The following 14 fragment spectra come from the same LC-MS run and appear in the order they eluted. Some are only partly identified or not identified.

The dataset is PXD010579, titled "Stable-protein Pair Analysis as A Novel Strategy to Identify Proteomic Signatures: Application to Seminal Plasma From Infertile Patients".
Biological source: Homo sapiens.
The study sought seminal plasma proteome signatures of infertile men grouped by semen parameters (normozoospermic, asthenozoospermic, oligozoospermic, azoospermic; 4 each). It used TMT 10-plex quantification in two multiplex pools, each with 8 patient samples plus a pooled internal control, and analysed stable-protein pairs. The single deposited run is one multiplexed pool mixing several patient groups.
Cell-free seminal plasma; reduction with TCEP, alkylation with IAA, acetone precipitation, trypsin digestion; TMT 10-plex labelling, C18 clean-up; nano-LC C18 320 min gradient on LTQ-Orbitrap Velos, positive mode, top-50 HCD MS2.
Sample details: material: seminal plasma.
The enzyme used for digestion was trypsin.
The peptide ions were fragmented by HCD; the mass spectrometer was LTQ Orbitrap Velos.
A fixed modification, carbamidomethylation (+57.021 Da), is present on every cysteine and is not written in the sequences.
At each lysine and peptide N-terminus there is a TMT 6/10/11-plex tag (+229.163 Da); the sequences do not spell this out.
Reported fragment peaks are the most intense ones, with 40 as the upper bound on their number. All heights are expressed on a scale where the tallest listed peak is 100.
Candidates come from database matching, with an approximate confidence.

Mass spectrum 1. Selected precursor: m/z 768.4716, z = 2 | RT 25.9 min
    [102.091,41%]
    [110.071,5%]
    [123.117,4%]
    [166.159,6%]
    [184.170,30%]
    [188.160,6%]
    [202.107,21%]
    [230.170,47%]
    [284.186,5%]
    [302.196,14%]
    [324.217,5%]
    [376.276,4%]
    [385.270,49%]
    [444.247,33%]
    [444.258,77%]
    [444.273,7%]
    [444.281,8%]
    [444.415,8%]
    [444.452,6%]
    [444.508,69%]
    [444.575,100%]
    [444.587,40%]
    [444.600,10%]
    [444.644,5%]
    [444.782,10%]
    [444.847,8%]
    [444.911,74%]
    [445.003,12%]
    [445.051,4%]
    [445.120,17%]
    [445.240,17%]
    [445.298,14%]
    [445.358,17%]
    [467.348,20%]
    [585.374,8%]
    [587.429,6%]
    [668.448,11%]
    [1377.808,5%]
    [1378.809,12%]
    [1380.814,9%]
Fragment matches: none made
Best candidate: unidentified

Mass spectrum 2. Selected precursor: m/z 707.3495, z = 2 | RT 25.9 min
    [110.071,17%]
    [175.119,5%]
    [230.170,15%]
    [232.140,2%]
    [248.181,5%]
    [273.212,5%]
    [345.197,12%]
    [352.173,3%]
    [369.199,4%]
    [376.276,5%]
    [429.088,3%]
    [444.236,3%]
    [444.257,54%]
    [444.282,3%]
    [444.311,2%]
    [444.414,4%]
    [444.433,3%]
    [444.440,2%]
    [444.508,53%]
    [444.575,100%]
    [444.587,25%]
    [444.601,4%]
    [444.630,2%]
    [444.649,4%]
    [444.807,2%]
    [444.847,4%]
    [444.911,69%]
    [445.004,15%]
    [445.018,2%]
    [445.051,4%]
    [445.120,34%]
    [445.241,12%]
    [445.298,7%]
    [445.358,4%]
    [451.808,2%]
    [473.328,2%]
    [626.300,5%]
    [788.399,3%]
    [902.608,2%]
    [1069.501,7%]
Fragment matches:
175.119,y1+ +R
232.140,y2+ +G
369.199,y3+ +H
626.300,y5+ +QE
1069.501,y9+
345.197,b1+ +N(deam)
788.399,b5+
352.173,y3-NH3+
110.071,immonium H
230.170,whole tag
Best candidate: N(deam)LSQDQEHGR (confidence 75%)

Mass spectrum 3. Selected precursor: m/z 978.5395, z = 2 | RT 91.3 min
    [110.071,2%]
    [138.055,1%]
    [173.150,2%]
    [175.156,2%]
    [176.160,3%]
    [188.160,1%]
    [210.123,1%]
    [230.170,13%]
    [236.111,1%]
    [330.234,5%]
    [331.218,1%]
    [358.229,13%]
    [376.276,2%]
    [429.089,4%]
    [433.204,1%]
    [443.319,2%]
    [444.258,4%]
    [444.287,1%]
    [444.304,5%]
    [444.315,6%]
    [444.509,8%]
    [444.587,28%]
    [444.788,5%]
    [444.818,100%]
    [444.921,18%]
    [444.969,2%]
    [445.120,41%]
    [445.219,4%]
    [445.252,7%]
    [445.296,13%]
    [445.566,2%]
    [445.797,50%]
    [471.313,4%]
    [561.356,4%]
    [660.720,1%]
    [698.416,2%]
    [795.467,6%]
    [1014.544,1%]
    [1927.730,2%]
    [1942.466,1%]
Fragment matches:
376.276,y1+ +K
561.356,y3+ +GQ
698.416,y4+ +H
795.467,y5+ +P
358.229,b1+ +Q
471.313,b2+ +L
1014.544,b8+
330.234,a1+
443.319,a2+
110.071,immonium H
230.170,whole tag
Best candidate: QLPSGSSQFPHGQK (confidence 90%)

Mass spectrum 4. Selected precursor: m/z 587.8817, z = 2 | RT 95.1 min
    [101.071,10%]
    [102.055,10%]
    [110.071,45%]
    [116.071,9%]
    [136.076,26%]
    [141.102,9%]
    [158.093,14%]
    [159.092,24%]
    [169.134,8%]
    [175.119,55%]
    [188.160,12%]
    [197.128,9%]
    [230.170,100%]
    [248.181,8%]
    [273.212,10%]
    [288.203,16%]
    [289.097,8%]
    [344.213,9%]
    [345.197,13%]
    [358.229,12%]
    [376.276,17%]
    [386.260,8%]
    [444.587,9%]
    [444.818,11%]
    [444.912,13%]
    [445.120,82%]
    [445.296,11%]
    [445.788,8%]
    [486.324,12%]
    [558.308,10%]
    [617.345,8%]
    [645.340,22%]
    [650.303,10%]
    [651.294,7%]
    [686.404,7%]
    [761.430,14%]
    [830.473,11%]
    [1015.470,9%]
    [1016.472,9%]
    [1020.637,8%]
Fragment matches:
376.276,y1+ +K
358.229,b2+ +AG
686.404,b5+ +ITN
344.213,y4-NH3++
273.212,a1+
230.170,whole tag
Best candidate: AGITNLK (confidence 35%)

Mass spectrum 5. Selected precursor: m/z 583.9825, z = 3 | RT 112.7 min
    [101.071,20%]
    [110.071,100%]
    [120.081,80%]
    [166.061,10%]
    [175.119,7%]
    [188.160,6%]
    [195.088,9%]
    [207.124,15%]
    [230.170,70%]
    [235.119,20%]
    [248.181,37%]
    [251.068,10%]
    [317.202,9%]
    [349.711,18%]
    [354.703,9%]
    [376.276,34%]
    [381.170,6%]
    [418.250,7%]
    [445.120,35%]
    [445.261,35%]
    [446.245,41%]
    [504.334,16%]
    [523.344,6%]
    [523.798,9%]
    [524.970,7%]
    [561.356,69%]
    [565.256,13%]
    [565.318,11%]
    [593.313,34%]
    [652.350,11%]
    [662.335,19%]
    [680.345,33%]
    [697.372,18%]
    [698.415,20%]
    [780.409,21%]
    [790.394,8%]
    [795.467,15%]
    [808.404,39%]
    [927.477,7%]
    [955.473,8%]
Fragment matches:
376.276,y1+ +K
504.334,y2+ +Q
561.356,y3+ +G
698.415,y4+ +H
349.711,y4++
795.467,y5+ +P
317.202,b1+ +S
446.245,b2+ +E
593.313,b3+ +F
680.345,b4+ +S
808.404,b5+ +Q
955.473,b6+ +F
662.335,b4-H2O+
790.394,b5-H2O+
418.250,a2+
565.318,a3+
652.350,a4+
780.409,a5+
927.477,a6+
195.088,internal HG
207.124,internal PH-CO
235.119,internal PH
101.071,immonium Q
110.071,immonium H
120.081,immonium F
230.170,whole tag
Best candidate: SEFSQFPHGQK (confidence 99%)

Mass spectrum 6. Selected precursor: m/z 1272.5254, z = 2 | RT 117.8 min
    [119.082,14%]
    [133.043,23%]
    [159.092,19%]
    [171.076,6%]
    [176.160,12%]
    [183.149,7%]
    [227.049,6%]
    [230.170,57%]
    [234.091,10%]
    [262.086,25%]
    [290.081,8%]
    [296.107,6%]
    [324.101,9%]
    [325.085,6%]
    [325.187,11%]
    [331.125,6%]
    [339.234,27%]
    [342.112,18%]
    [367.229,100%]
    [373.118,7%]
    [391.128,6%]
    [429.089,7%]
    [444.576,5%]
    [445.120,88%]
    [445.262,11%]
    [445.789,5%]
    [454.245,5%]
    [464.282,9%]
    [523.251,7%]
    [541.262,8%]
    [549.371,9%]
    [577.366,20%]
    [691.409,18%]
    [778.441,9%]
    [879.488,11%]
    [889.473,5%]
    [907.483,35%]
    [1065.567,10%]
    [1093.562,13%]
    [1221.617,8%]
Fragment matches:
342.112,y2+ +CY
367.229,b1+ +H
464.282,b2+ +P
577.366,b3+ +I
691.409,b4+ +N
778.441,b5+ +S
907.483,b6+ +E
1093.562,b7+ +W
1221.617,b8+ +Q
324.101,y2-H2O+
889.473,b6-H2O+
339.234,a1+
549.371,a3+
879.488,a6+
1065.567,a7+
234.091,internal TC-CO
262.086,internal TC
290.081,internal CE
325.187,internal PIN
331.125,internal NSE
373.118,internal CET-H2O
391.128,internal CET
541.262,internal PINSE
133.043,immonium C(cam)
159.092,immonium W
230.170,whole tag
Best candidate: HPINSEWQTDNCETCTCY (confidence 99%)

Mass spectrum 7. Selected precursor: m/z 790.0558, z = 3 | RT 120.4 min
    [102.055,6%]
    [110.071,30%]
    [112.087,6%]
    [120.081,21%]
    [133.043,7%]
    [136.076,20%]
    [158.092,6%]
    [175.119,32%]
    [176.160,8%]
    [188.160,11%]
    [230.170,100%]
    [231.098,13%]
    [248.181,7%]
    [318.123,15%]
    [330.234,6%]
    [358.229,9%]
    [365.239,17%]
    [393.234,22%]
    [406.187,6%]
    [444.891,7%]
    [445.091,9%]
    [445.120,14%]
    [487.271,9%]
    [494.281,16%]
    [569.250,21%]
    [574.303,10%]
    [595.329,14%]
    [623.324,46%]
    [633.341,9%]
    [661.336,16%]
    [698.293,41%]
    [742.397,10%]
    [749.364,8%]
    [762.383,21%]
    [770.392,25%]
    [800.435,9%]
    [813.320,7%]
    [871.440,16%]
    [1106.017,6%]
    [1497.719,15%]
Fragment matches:
175.119,y1+ +R
406.187,y3+ +AC
569.250,y4+ +Y
698.293,y5+ +E
813.320,y6+ +D
1497.719,y10+
749.364,y10++
393.234,b1+ +Y
494.281,b2+ +T
623.324,b3+ +E
770.392,b4+ +F
871.440,b5+ +T
158.092,y1-NH3+
318.123,y2-NH3+
365.239,a1+
595.329,a3+
742.397,a4+
231.098,internal TE
800.435,internal PTEKD
102.055,immonium E
112.087,immonium R-NH3
120.081,immonium F
133.043,immonium C(cam)
136.076,immonium Y
230.170,whole tag
Best candidate: YTEFTPTEKDEYACR (confidence 99%)

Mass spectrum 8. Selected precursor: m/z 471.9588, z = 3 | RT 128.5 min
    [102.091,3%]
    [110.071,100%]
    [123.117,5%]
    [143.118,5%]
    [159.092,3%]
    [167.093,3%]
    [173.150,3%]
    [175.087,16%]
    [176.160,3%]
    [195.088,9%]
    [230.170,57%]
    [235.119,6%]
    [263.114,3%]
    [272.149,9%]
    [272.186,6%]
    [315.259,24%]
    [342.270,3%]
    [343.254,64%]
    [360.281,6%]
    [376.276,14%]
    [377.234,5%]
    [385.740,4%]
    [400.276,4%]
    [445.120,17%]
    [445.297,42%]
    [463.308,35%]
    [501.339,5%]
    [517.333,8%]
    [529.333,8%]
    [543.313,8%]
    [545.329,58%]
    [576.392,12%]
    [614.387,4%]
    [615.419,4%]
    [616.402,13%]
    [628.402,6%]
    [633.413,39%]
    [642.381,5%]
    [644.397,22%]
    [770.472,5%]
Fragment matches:
376.276,y1+ +K
463.308,y2+ +S
576.392,y3+ +L
633.413,y4+ +G
770.472,y5+ +H
385.740,y5++
343.254,b1+ +L
545.329,b2+ +W(ox)
644.397,b3+ +V
445.297,y2-H2O+
315.259,a1+
517.333,a2+
616.402,a3+
167.093,internal HG-CO
195.088,internal HG
110.071,immonium H
159.092,immonium W
230.170,whole tag
Best candidate: LW(ox)VHGLSK (confidence 75%)

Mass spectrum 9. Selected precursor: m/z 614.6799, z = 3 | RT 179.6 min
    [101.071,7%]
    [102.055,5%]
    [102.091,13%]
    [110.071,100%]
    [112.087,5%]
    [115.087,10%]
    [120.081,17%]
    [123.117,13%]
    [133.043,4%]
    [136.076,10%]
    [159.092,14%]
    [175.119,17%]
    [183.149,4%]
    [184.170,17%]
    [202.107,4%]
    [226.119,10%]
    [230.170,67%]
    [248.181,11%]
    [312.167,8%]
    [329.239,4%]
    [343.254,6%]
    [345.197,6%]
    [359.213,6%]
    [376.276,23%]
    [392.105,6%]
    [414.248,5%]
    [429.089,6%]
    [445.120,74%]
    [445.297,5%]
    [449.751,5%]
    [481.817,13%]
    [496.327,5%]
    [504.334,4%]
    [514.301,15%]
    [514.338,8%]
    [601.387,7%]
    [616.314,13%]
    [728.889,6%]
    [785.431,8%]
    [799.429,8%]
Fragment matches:
175.119,y1+ +R
414.248,b2+ +SP
616.314,b4+ +SD
449.751,y8-NH3++
101.071,immonium Q
112.087,immonium R-NH3
230.170,whole tag
Best candidate: SPSDPLTLLQADTVR (confidence 25%); else RQMASFYQPQK (confidence 10%)
More than one peptide fits the precursor and some of the fragments.

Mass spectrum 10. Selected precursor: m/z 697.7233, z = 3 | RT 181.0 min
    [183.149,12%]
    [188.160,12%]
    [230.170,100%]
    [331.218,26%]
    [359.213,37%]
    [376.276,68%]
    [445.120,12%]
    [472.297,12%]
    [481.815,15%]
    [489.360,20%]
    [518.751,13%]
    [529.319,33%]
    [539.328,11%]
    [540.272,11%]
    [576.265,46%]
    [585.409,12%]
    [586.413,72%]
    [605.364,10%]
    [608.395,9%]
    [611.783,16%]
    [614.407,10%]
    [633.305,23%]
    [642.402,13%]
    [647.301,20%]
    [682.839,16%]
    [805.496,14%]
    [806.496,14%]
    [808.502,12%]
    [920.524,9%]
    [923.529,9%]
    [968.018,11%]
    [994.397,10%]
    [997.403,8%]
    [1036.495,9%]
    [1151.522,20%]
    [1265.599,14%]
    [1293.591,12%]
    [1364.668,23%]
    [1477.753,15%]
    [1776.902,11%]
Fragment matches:
376.276,y1+ +K
489.360,y2+ +I
586.413,y3+ +P
539.328,y8++
359.213,b1+ +E
472.297,b2+ +L
529.319,b3+ +G
642.402,b4+ +I
1151.522,b8+
1293.591,b10+ +AA
331.218,a1+
614.407,a4+
1265.599,a10+
230.170,whole tag
Best candidate: ELGICPDDAAVIPIK and a sodium ion in place of a proton (+21.982 Da), position not fixed by the fragments (confidence 90%)

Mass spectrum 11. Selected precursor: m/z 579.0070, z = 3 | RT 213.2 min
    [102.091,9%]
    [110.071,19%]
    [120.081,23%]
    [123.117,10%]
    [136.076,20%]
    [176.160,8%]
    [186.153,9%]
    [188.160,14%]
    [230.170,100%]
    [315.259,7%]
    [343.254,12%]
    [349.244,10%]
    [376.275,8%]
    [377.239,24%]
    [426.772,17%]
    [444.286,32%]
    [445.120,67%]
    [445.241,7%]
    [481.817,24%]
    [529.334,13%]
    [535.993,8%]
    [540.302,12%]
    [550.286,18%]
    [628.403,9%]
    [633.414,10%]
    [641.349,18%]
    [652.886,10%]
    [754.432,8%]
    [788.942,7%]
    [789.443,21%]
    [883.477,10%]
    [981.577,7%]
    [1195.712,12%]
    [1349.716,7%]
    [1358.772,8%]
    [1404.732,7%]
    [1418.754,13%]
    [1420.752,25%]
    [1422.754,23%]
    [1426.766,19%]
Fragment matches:
426.772,y5++
981.577,y6+ +E
1195.712,y8+ +TI
1358.772,y9+ +Y
377.239,b1+ +F
540.302,b2+ +Y
641.349,b3+ +T
754.432,b4+ +I
883.477,b5+ +E
349.244,a1+
120.081,immonium F
136.076,immonium Y
230.170,whole tag
Best candidate: FYTIEILKVE with a sodium ion in place of a proton (+21.982 Da); the site is not settled (confidence 90%)

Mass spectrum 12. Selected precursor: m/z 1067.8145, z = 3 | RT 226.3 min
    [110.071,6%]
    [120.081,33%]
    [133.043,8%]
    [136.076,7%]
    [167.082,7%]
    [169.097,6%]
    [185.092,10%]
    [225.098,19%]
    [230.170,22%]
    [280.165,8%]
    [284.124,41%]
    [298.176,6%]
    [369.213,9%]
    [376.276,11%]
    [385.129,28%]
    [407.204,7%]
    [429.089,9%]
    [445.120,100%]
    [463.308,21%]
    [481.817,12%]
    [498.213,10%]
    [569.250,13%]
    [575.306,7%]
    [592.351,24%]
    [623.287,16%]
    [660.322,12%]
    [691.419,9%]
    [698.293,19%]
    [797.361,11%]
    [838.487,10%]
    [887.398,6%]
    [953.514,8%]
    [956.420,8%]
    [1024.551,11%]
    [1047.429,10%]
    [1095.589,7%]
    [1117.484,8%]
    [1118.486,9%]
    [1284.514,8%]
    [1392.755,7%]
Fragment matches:
660.322,y5+
1117.484,y9+
623.287,b3+ +DYD
887.398,b5+ +YT
1047.429,b6+ +C
110.071,immonium H
120.081,immonium F
133.043,immonium C(cam)
136.076,immonium Y
230.170,whole tag
1118.486,y9+ iso1
Best candidate: DYDYTCFVFSDVDLIPMNDHNAYR via the M+2 peak (confidence 50%); else DYDYTCFVFSDVDLIPMN(deam)DHNAYR via the M+1 peak (confidence 10%)
The extra dalton could be deamidation or an isotope peak.

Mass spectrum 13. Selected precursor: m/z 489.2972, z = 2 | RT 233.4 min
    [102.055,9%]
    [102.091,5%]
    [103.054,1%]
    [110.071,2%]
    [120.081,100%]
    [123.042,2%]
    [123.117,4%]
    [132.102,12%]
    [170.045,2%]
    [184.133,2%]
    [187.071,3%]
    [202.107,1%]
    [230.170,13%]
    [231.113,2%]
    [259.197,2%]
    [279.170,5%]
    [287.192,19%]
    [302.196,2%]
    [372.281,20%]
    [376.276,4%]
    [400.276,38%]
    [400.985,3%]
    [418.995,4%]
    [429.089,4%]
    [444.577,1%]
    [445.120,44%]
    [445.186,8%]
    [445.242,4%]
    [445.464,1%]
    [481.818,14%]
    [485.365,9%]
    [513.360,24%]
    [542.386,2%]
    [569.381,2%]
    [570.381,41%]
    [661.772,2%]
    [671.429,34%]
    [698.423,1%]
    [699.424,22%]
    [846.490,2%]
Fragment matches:
132.102,y1+ +L
279.170,y2+ +F
287.192,b1+ +G
400.276,b2+ +L
513.360,b3+ +L
570.381,b4+ +G
699.424,b5+ +E
846.490,b6+ +F
259.197,a1+
372.281,a2+
485.365,a3+
542.386,a4+
671.429,a5+
187.071,internal GE
102.055,immonium E
120.081,immonium F
230.170,whole tag
Best candidate: GLLGEFL (confidence 98%)

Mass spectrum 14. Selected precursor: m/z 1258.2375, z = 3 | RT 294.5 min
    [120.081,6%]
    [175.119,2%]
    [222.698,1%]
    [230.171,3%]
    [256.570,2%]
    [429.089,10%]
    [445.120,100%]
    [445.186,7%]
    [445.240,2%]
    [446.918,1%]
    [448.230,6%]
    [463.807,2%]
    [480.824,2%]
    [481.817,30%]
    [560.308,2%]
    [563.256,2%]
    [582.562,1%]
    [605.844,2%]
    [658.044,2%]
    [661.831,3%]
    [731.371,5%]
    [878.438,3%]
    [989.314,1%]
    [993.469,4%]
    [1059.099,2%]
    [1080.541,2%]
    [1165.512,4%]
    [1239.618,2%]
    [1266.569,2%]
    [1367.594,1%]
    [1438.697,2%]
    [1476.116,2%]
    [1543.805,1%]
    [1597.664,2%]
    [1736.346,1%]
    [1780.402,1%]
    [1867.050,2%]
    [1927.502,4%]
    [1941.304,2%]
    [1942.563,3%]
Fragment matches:
175.119,y1+ +R
448.230,y3+ +SW
563.256,y4+ +D
1080.541,y9+
1438.697,y13+
560.308,b3+ +GLC
731.371,b5+ +GN
878.438,b6+ +F
993.469,b7+ +N(deam)
1165.512,b9+ +GD
1266.569,b10+ +T
1367.594,b11+ +T
1597.664,b13+ +DD
120.081,immonium F
230.171,whole tag
Best candidate: GLCGNFN(deam)GDTTDDFTTSMGIAEGTASLFVDSWR (confidence 90%)